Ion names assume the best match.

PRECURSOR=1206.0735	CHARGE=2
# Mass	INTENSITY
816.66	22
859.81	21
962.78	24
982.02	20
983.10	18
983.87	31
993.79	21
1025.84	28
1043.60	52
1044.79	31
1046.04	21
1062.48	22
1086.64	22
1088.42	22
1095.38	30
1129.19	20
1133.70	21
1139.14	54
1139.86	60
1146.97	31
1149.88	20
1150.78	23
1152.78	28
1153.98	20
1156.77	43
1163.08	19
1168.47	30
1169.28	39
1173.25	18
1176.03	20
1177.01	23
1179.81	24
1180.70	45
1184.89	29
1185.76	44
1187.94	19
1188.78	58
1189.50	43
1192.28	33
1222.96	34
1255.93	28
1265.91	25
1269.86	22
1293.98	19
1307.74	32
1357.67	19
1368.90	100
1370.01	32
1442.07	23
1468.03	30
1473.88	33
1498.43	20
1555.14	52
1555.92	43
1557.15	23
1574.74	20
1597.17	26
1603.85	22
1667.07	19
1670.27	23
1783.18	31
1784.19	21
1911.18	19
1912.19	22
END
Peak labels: b10 (816.66), b13 (1043.60), b13 M+1 (1044.79), b14 (1156.77), y10 (1184.89), y11 (1255.93), y12 (1368.90), y12 M+1 (1370.01), b17 (1442.07), y13 (1468.03), b18 (1555.14), y16 (1667.07), b20 (1783.18), b20 M+1 (1784.19), b21 (1911.18), b21 M+1 (1912.19)
Assignment: GAGAGNDTTAAGVLADVLDLQDYFG
Confidence: highly likely
Calculated mass: 2410.1288 Da
Precursor mass error: +1.5 ppm
Residues whose order the peaks leave open: G1-T9, A11-G12, D16-V17, D19-L20, D22-G25

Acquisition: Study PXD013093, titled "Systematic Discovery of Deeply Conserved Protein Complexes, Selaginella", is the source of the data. Species sampled: Selaginella moellendorffii. The sample: run type: fraction series; material: green tissue; extract: native protein extract, size exclusion chromatography; fraction: SEC fraction 23. Digested with trypsin. Spectra were acquired on Orbitrap Fusion Lumos. Fragment masses are of low resolution, good to about 0.5 m/z.